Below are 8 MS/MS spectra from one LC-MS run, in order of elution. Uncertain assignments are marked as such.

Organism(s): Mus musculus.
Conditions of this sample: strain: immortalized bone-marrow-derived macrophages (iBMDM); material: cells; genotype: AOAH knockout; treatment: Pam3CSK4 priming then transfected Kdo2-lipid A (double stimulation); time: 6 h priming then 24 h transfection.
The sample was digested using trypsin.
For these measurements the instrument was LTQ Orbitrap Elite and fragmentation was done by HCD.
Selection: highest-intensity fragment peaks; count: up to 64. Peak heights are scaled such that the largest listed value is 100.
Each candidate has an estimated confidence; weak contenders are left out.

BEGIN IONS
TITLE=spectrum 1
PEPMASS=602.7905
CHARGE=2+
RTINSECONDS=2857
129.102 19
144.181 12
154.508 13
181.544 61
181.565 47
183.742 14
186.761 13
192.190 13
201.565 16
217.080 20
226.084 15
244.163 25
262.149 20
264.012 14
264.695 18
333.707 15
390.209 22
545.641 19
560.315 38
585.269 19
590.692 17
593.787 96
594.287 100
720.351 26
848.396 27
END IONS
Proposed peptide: QDIQC[+57.0215]GLQSR
Reliability: 99%
Specificity: one end was not made by the enzyme
Order not shown by the fragments: Q1-I3, G6-L7, S9-R10
Assigned peaks: y2 +SR (262.149), y3 +Q (390.209), y5 +GL (560.315), y6 +C[+57.0215] (720.351), y7 +Q (848.396), b2-H2O (226.084), precursor-H2O++ (593.787), precursor-NH3++ (594.287)

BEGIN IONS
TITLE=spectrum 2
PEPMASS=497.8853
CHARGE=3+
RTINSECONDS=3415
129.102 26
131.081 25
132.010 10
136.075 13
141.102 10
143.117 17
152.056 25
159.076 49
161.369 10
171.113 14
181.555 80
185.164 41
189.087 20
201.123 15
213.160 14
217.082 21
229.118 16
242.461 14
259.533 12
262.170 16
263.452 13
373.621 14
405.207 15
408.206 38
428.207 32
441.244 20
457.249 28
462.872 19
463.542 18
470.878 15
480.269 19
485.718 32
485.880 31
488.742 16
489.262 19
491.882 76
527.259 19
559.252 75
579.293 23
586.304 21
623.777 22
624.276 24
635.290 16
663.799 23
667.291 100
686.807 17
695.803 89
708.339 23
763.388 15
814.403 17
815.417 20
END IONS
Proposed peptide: TGSEFDFEEM[+15.9949]KR
Reliability: 99%
Specificity: one end was not made by the enzyme
Order not shown by the fragments: E9-R12
Assigned peaks: y4 (579.293), y5 +E (708.339), y6++ +F (428.207), y7++ +D (485.718), y8++ +F (559.252), y9++ +E (623.777), y10++ +S (667.291), y11++ +G (695.803), b2 +TG (159.076), y10-CH4SO++ (635.290), y11-CH4SO++ (663.799), y11-H2O++ (686.807), a2 (131.081), precursor-H2O+++ (491.882), int(SE-CO) (189.087), int(SE) (217.082), y9++ iso1 (624.276)

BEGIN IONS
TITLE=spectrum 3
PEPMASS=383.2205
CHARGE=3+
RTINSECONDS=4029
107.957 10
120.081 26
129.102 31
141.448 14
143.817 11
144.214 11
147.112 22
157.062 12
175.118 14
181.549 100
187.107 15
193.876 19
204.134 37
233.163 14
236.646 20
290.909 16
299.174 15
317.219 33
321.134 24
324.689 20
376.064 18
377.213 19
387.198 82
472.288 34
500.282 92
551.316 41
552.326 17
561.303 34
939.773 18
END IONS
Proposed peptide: TRELPSFLGK
Reliability: 99%
Specificity: one end was not made by the enzyme
Order not shown by the fragments: T1-E3, S6-F7
Assigned peaks: y1 +K (147.112), y2 +G (204.134), y3 +L (317.219), y5 +SF (551.316), y6++ +P (324.689), b3 +TRE (387.198), b4 +L (500.282), b5++ +P (299.174), y1-H2O (129.102), y2-NH3 (187.107), a4 (472.288), precursor-H2O+++ (377.213), imm(F) (120.081)

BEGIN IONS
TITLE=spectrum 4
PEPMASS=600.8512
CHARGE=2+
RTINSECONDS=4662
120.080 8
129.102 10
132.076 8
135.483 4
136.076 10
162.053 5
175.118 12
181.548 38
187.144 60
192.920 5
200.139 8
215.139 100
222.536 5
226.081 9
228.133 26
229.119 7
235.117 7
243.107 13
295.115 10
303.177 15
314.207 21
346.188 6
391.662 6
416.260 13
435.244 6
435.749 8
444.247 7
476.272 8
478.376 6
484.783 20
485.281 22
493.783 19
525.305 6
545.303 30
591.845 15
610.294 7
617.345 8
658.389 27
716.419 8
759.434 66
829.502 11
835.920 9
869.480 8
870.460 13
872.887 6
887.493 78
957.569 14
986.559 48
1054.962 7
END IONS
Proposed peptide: TLVQTLEIQR
Reliability: 99%
Specificity: one end was not made by the enzyme
Order not shown by the fragments: T1-L2
Assigned peaks: y1 +R (175.118), y2 +Q (303.177), y3 +I (416.260), y4 +E (545.303), y5 +L (658.389), y6 +T (759.434), y7 +Q (887.493), y7++ (444.247), y8 +V (986.559), y8++ (493.783), b2 +TL (215.139), b3 +V (314.207), y7-H2O (869.480), y7-NH3 (870.460), y7-H2O++ (435.244), y8-H2O++ (484.783), b5-H2O (525.305), a2 (187.144), precursor-H2O++ (591.845), int(VQ-CO) (200.139), int(VQ) (228.133), y8-H2O++ iso1 (485.281)

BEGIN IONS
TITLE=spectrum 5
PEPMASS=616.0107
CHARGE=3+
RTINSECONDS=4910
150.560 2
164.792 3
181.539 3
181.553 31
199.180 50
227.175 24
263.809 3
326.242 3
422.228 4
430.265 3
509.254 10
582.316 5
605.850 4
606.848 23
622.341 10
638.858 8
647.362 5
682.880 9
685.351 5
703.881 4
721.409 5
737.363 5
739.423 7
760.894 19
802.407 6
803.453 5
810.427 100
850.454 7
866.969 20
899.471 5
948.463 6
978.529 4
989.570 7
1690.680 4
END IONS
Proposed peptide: IIVDELK[+57.0215]QEVISTSSK
Reliability: 70%
Assigned peaks: y4 (422.228), y5 +S (509.254), y6 +I (622.341), y7 +V (721.409), y8 +E (850.454), y10++ +K[+57.0215]Q (582.316), y11++ +L (638.858), y13++ +DE (760.894), y14++ +V (810.427), y15++ +I (866.969), b2 +II (227.175), b3 +V (326.242), a2 (199.180)

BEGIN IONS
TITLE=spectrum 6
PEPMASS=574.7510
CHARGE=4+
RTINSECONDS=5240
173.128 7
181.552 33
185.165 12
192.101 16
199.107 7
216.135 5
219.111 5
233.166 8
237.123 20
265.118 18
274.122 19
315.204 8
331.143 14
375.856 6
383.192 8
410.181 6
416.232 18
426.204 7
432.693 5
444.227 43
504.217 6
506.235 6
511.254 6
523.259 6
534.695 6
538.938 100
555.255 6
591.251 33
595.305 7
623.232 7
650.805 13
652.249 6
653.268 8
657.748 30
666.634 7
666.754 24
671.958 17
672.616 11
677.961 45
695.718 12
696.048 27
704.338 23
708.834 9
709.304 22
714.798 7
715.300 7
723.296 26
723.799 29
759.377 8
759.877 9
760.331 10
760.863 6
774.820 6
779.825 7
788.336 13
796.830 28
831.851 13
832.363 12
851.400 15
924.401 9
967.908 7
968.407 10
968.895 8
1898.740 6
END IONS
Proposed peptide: YTPSGQSGAAASESLFISNHAY, carrying a calcium ion in place of two protons (+37.947 Da) at an undetermined site
Reliability: 40%
Assigned peaks: y4 (504.217), y5 +S (591.251), y6 +I (704.338), y7 +F (851.400), y7++ (426.204), y11++ (653.268), y15++ (788.336), y16++ +S (831.851), y18++ +GQ (924.401), y19++ +S (967.908), b2 +YT (265.118), y13-H2O++ (715.300), y15-NH3++ (779.825), b8-H2O (760.331), a2 (237.123), y19++ iso1 (968.407)

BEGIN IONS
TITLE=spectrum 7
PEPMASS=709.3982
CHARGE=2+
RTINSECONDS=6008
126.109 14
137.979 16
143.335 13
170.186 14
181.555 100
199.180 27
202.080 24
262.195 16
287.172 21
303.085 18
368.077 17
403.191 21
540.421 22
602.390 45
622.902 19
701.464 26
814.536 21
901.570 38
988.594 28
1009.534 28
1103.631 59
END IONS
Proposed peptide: SGGLDSSLVAASLLK
Reliability: 99%
Specificity: one end was not made by the enzyme
Order not shown by the fragments: S1-G3, A10-K15
Assigned peaks: y6 (602.390), y7 +V (701.464), y8 +L (814.536), y9 +S (901.570), y10 +S (988.594), y11 +D (1103.631), b3 +SGG (202.080)

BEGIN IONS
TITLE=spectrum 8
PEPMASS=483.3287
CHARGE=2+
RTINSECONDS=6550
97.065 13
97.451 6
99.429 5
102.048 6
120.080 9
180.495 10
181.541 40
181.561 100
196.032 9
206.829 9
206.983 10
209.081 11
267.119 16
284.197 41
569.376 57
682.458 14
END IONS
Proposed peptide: GLLLPLLAR
Reliability: 60%
Assigned peaks: y5 (569.376), y6 +L (682.458), b3 +GLL (284.197)